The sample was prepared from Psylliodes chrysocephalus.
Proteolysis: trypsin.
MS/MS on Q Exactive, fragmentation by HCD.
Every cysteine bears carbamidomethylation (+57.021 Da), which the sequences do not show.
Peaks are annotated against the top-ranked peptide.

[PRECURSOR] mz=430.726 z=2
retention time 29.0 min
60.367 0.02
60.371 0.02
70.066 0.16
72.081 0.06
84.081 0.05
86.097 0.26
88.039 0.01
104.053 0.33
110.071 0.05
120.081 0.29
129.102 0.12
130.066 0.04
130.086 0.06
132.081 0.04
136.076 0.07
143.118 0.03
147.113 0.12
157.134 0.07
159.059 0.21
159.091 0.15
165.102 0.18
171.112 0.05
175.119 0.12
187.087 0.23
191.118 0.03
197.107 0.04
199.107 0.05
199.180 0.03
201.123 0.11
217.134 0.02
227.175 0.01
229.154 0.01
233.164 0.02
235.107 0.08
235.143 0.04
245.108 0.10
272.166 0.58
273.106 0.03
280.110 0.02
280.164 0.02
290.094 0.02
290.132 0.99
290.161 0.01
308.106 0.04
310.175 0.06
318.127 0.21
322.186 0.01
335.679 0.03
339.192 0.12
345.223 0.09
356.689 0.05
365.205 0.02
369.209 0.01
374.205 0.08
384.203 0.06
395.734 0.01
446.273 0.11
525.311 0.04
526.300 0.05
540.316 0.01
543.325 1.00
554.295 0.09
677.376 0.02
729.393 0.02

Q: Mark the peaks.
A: [(175.119, "y1+ +R"), (345.223, "y3+ +VA"), (446.273, "y4+ +T"), (543.325, "y5+ +P"), (272.166, "y5++"), (365.205, "y6++ +W"), (318.127, "b2+ +MW"), (525.311, "y5-H2O+"), (526.300, "y5-NH3+"), (356.689, "y6-NH3++"), (290.132, "a2+"), (143.118, "int VA-CO"), (171.112, "int VA"), (199.107, "int PT"), (201.123, "int TV"), (70.066, "imm(P)"), (72.081, "imm(V)"), (104.053, "imm(M)"), (159.091, "imm(W)")]

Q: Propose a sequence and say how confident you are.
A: MWPTVAR, probable

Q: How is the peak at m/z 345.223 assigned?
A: The peak at m/z 345.223 is y3+: the last 3 residues (VAR), charge 1+.

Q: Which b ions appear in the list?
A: b2.

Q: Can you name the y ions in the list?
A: y1, y3, y4, y5 and y6.

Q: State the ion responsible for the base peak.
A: Ion y5+ is the peak at m/z 543.325: the last 5 residues (PTVAR), charge 1+.